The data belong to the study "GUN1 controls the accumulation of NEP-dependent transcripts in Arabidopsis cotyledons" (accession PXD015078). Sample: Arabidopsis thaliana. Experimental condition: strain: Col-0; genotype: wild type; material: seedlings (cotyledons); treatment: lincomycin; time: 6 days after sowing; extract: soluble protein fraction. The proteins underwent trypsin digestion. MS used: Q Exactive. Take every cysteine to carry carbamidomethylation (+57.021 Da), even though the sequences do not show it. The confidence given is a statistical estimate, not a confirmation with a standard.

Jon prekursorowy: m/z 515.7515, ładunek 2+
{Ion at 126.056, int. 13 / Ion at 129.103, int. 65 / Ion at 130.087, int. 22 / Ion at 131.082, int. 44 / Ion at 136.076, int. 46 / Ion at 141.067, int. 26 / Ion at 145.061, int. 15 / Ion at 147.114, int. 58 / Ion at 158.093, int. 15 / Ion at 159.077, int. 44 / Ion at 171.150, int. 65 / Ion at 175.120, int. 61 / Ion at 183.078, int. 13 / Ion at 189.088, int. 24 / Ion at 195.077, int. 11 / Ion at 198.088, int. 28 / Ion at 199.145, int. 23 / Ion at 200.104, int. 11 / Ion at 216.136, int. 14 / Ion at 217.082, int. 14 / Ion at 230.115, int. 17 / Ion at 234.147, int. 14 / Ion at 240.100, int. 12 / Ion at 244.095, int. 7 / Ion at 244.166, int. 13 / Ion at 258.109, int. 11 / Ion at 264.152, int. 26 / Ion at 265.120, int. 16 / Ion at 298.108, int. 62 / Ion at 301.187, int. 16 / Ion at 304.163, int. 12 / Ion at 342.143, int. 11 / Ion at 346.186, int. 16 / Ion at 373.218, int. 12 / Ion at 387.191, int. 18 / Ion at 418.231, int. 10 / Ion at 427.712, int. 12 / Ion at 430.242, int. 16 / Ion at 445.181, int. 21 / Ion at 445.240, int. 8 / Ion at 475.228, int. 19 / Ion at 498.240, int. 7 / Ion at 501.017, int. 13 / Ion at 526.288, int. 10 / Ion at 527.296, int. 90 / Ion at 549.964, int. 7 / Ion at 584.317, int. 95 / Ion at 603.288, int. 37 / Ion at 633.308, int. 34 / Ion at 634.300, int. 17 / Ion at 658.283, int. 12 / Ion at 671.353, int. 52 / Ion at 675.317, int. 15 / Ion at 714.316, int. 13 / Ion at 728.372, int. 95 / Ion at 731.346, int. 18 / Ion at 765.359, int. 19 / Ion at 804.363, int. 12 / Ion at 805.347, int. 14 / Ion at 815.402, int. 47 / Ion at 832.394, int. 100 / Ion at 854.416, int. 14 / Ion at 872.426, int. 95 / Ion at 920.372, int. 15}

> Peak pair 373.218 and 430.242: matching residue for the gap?
Difference 57.024, in line with glycine (G) (residue mass 57.021).

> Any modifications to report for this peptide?
None.

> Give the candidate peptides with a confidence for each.
GTGSGSGPGPTR
Match probability: 99%

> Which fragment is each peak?
a2 at 131.08, b2-H2O at 141.07, internal-GS at 145.06, y1-NH3 at 158.09, b2 at 159.08, y1 at 175.12, b3-H2O at 198.09, b5-H2O at 342.14, y3 at 373.22, y10-H2O^2 at 427.71, y4 at 430.24, y5 at 527.30, y6 at 584.32, b9 at 658.28, y7 at 671.35, y8 at 728.37, y9 at 815.40, y10-H2O at 854.42, y10 at 872.43

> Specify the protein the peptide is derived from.
THO complex subunit 4A (ALY1, Q8L773), residues 28 to 39 (not unique: other genes encoding it, 1).

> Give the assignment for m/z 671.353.
m/z 671.353 is identified as y7, representing the last 7 residues (SGPGPTR), charge 1+.

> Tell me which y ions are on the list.
y1, y3, y4, y5, y6, y7, y8, y9 and y10.